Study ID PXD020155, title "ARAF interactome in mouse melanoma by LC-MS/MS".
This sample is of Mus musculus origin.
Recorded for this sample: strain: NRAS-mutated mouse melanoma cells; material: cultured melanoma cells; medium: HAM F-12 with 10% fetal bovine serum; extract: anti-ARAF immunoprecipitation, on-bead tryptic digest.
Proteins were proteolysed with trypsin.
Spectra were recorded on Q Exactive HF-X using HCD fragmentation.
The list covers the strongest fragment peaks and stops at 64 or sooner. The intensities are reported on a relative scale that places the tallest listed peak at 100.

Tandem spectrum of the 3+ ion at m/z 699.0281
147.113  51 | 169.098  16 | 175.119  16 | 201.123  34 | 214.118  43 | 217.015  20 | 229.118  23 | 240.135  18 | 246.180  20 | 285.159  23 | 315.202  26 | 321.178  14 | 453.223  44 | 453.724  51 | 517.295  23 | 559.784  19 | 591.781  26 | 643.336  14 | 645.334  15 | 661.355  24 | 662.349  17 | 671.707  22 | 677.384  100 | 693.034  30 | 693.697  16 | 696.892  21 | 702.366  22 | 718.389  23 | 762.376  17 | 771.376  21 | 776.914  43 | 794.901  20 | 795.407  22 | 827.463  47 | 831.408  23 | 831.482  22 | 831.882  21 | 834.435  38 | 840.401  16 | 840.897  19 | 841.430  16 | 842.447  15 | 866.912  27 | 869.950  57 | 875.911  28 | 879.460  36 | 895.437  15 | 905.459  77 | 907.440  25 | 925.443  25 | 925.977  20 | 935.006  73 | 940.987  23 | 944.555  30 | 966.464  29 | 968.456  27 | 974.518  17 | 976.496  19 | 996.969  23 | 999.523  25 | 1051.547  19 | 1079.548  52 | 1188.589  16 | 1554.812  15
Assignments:
mz,ion
147.113,y1
246.180,y2
831.882,b15-NH3 2+
840.401,b15 2+
840.897,b15 2+ 13C
866.912,b16-H2O 2+
875.911,b16 2+
879.460,y9
895.437,b7
925.443,b17 2+
966.464,b8
1079.548,b9
First choice: FYRAEVEALHSSGMTAVVK (0.99)
Mods: none; Chemical formula: C93H147N25O28S; Calculated mass: 2094.0568 Da; Error: +2.7 ppm; Matched intensity: 19%; Backbone bonds with an ion: 8 of 18; Source protein: Tudor domain-containing protein 3 (Tdrd3, Q91W18); Species: Mus musculus; Observed mass: 2094.062 Da; Residues the ladder does not order: F1-E7, S11-T15